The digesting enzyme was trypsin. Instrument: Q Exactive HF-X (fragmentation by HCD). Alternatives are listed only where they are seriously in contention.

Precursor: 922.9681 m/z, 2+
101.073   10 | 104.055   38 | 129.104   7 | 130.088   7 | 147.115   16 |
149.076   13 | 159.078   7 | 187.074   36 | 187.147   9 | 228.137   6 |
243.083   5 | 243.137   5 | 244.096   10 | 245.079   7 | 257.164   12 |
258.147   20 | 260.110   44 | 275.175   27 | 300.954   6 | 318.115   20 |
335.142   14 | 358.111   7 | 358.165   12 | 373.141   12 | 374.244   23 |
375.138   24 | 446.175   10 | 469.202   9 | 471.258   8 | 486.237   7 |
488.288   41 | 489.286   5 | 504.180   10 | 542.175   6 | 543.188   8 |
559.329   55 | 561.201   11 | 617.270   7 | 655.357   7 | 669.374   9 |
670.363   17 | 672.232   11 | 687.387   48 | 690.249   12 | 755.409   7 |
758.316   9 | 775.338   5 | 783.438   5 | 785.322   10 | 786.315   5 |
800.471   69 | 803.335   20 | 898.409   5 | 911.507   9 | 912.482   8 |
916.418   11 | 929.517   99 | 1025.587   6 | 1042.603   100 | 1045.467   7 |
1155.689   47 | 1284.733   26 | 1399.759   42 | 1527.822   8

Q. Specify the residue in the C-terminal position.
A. Lysine (K)

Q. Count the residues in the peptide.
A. It contains 16 residues.

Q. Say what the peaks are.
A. 147.12 is y1+ +K, 275.18 is y2+ +Q, 374.24 is y3+ +V, 488.29 is y4+ +N, 559.33 is y5+ +A, 687.39 is y6+ +Q, 800.47 is y7+ +L, 929.52 is y8+ +E, 1042.60 is y9+ +L, 1155.69 is y10+ +L, 1284.73 is y11+ +E, 1399.76 is y12+ +D, 1527.82 is y13+ +Q, 187.07 is b2+ +GE, 318.12 is b3+ +M, 446.18 is b4+ +Q, 561.20 is b5+ +D, 690.25 is b6+ +E, 803.34 is b7+ +L, 916.42 is b8+ +L, 1045.47 is b9+ +E, 129.10 is y1-H2O+, 130.09 is y1-NH3+, 257.16 is y2-H2O+, 258.15 is y2-NH3+, 471.26 is y4-NH3+, 670.36 is y6-NH3+, 911.51 is y8-H2O+, 912.48 is y8-NH3+, 755.41 is y13-H2O++, 543.19 is b5-H2O+, 672.23 is b6-H2O+, 785.32 is b7-H2O+, 786.32 is b7-NH3+, 898.41 is b8-H2O+, 159.08 is a2+, 775.34 is a7+, 228.14 is int. VQ, 243.14 is int. EL, 244.10 is int. QD, 245.08 is int. DE, 260.11 is int. MQ, 358.17 is int. DEL, 373.14 is int. QDE, 375.14 is int. MQD, 504.18 is int. EMQD, 101.07 is imm. Q, 104.06 is imm. M

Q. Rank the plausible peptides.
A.
1. GEMQDELLELQANVQK (prob. 0.99)

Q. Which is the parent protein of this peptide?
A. Quaternary amine transport ATP-binding protein (KIJ07_03275, A0ABS7V251, Leuconostoc gelidum), residues 200 to 215; it is shared, with other genes numbering 1.

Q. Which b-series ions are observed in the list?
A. b2, b3, b4, b5, b6, b7, b8 and b9.